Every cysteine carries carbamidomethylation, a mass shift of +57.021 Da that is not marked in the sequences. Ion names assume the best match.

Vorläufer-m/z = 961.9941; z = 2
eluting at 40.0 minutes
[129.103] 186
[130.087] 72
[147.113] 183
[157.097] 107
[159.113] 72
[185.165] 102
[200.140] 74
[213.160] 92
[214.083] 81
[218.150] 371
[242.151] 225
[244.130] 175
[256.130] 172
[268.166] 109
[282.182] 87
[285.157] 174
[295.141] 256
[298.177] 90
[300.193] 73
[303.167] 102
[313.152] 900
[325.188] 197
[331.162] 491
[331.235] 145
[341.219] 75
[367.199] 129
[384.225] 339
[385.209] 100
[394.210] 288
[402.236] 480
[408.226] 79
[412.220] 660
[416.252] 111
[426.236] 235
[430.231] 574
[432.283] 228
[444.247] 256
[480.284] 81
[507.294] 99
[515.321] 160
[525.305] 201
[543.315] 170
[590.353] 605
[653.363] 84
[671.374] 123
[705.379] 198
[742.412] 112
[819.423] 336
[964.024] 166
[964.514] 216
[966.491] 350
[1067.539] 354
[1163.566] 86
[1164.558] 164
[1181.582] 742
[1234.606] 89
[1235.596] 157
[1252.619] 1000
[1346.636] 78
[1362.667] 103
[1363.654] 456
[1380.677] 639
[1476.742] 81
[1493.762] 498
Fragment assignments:
1252.619 → y12
313.152 → b4-H2O
1181.582 → y11
412.220 → b5-H2O
1380.677 → y13
590.353 → y6
430.231 → b5
1493.762 → y14
331.162 → b4
402.236 → a5
1363.654 → y13-NH3
218.150 → y2
1067.539 → y10
966.491 → y9
819.423 → y8
432.283 → y4
242.151 → int. IQ
525.305 → b6-H2O
705.379 → y7
129.103 → a2
147.113 → y1
244.130 → b3
543.315 → b6
1164.558 → y11-NH3
515.321 → y5-H2O
1235.596 → y12-NH3
331.235 → y3
671.374 → b7
742.412 → b8
157.097 → b2
1362.667 → y13-H2O
303.167 → a4
185.165 → int. VI-CO
213.160 → int. VI
1234.606 → y12-H2O
282.182 → int. SVI-H2O
1163.566 → y11-H2O
653.363 → b7-H2O
1476.742 → y14-NH3
341.219 → int. VIQ
200.140 → y2-H2O
300.193 → int. SVI
130.087 → y1-NH3
Proposed peptides:
1. VGSSVIQANTFNDGTTIAK (0.99)
Formula: C82H135N23O30; Precursor error: -0.5 ppm; Bond coverage: 16 of 18; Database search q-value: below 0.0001

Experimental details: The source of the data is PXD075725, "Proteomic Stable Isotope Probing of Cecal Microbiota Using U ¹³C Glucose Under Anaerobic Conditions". The peptides result from digestion with trypsin. Spectra were recorded on Orbitrap Fusion Lumos using HCD fragmentation.